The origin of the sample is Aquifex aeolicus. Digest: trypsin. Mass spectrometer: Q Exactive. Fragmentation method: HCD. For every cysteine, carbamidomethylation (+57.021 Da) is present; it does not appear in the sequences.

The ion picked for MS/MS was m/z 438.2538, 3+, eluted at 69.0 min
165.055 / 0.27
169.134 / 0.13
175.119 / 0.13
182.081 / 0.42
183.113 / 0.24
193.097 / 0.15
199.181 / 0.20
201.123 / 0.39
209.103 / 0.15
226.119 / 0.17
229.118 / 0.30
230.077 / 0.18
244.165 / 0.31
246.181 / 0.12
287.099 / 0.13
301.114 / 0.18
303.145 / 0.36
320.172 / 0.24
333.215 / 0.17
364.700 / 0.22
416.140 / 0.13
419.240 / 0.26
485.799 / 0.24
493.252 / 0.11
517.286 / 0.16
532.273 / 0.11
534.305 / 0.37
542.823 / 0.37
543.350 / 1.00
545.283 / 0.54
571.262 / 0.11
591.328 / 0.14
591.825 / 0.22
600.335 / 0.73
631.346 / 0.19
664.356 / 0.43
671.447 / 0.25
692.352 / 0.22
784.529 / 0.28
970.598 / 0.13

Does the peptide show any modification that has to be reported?
Nope.

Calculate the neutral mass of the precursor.
From (m/z − 1.00728) × 3 we get 1311.740 Da.

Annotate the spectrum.
246.181 y2 +VK; 333.215 y3 +S; 543.350 y5 +PL; 671.447 y6 +K; 784.529 y7 +L; 970.598 y9 +GE; 485.799 y9++; 542.823 y10++ +N; 600.335 y11++ +D; 229.118 b2 +LD; 534.305 y10-NH3++; 591.328 y11-H2O++; 591.825 y11-NH3++; 201.123 a2; 230.077 DN internal; 287.099 DNG internal; 301.114 NGE internal; 416.140 DNGE internal

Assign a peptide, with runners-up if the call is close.
* LDNGELKPLSVK [99%]

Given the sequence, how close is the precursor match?
The calculated value is m/z 438.2539, and the resulting error is -0.2 ppm.

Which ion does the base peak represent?
m/z 543.350 corresponds to y5, i.e. the last 5 residues (PLSVK), charge 1+.

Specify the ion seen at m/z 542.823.
The ion y10++ gives the peak at m/z 542.823; it corresponds to the last 10 residues (NGELKPLSVK), charge 2+.